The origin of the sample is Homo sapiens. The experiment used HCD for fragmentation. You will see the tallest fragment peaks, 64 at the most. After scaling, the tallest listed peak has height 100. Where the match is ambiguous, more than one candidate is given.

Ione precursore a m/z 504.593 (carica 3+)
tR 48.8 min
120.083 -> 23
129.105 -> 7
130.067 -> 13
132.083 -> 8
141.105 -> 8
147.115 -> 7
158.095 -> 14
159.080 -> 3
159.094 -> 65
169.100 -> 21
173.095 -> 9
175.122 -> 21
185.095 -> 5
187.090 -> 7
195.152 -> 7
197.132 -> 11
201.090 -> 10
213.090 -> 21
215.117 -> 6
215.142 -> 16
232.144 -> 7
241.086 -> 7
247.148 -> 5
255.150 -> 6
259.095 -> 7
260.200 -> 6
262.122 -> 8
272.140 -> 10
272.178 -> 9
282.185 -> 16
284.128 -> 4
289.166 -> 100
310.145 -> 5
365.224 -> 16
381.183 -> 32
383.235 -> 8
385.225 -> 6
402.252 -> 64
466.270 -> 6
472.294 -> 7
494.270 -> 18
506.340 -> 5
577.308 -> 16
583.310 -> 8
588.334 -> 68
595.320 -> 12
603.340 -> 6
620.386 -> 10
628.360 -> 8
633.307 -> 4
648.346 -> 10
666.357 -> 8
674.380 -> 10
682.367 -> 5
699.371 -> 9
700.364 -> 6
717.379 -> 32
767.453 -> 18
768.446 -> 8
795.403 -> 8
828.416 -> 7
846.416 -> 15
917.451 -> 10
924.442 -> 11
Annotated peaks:
* 175.122 = y1+ +R
* 232.144 = y2+ +G
* 289.166 = y3+ +G
* 402.252 = y4+ +L
* 588.334 = y5+ +W
* 717.379 = y6+ +E
* 846.416 = y7+ +E
* 213.090 = b2+ +PD
* 310.145 = b3+ +P
* 381.183 = b4+ +A
* 494.270 = b5+ +L
* 595.320 = b6+ +T
* 666.357 = b7+ +A
* 795.403 = b8+ +E
* 924.442 = b9+ +E
* 158.095 = y1-NH3+
* 215.117 = y2-NH3+
* 272.140 = y3-NH3+
* 385.225 = y4-NH3+
* 699.371 = y6-H2O+
* 828.416 = y7-H2O+
* 577.308 = b6-H2O+
* 648.346 = b7-H2O+
* 185.095 = a2+
* 466.270 = a5+
* 141.105 = internal PA-CO
* 169.100 = internal PA
* 173.095 = internal TA
* 197.132 = internal LT-H2O
* 201.090 = internal AE
* 215.142 = internal LT
* 241.086 = internal EE-H2O
* 259.095 = internal EE
* 282.185 = internal PAL
* 284.128 = internal DPA
* 383.235 = internal PALT
* 159.094 = immonium W
First choice: PDPALTAEEWLGGR - 0.99
Mods: none | Matched intensity: 75% | Cleavages seen: 12 of 13 | Protein: Coronin-1A (CORO1A, P31146) | Taxon: Homo sapiens | Measured neutral mass: 1510.757 Da